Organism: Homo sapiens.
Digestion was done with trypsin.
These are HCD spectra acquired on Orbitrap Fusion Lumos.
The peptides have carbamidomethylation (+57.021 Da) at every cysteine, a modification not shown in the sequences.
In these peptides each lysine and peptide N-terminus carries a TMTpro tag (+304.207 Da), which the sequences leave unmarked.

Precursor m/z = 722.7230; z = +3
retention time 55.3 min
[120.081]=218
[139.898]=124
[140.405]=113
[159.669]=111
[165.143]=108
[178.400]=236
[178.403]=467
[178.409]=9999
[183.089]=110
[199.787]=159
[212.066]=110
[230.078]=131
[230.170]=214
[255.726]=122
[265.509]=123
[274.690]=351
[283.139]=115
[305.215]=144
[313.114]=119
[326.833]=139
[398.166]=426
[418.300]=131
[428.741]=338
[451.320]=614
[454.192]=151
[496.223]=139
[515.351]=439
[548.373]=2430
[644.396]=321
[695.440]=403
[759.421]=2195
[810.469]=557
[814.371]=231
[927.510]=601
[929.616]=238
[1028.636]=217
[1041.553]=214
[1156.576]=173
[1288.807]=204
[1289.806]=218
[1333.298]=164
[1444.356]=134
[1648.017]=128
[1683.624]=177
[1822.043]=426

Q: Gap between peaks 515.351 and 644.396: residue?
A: The gap equals 129.045 and corresponds to glutamate (E), which has a residue mass of 129.043.

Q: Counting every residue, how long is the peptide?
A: 14 residues long.

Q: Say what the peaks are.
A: 120.08 imm(F), 274.69 y2²⁺, 283.14 internal-PAN, 305.22 cleaved tag, 398.17 internal-DPAN, 451.32 y1, 515.35 b2, 548.37 y2, 644.40 b3, 695.44 y3, 759.42 b4, 810.47 y4, 927.51 b6, 1041.55 b7, 1156.58 b8

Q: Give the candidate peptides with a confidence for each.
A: PIEDPANDTVDFPK, 99%